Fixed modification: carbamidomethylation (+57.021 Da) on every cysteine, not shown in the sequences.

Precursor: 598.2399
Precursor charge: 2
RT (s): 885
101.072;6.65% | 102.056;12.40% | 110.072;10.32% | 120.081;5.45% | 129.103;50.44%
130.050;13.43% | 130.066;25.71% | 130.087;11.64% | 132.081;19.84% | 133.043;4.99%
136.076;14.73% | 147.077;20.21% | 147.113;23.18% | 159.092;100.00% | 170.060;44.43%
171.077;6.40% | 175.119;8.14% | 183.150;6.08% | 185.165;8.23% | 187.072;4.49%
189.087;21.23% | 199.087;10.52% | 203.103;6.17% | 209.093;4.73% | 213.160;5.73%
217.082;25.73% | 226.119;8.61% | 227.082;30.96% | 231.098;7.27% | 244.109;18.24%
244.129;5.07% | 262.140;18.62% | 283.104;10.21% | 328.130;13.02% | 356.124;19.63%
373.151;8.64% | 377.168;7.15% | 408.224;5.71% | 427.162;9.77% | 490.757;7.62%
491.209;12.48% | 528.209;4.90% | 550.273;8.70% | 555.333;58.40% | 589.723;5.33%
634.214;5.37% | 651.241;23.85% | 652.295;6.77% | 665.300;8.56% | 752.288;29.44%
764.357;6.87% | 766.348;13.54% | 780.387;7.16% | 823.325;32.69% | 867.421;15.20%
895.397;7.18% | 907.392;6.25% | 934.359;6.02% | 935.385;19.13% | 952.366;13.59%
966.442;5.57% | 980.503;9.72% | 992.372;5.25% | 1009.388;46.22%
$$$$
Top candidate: WGEATCNDDK
Estimated probability: 0.99
Mods: only the fixed ones
Mass error: +3.4 ppm
Bond coverage: 9 of 9
Source protein: Scavenger receptor cysteine-rich type 1 protein M130-like (LOC116298748, A0A6P8ID18)
Position in protein: 944-953
Order taken from the database: none
Fragment matches:
y1: 147.113
y2: 262.140
y3: 377.168
y4: 491.209
y5: 651.241
y6: 752.288
y7: 823.325
y8: 952.366
y9: 1009.388
b2: 244.109
b3: 373.151
y1-H2O: 129.103
y1-NH3: 130.087
y2-H2O: 244.129
y5-NH3: 634.214
y8-H2O: 934.359
y9-NH3: 992.372
prec-NH3^2: 589.723
E immonium: 102.056
C(cam) immonium: 133.043
W immonium: 159.092
Looks chimeric with: EGNETDNFNR, charge 2, m/z 598.25; its peaks: y1 175.119, b2 187.072, y4 550.273, y5 665.300, y6 766.348, y7 895.397

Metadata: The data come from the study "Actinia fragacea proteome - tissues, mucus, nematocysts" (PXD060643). This one is from Actinia fragacea. Sample details: extract: SDT buffer protein extract, trypsin digest. Cleaved with trypsin. Mass spectrometer: Q Exactive HF. Fragmentation method: HCD.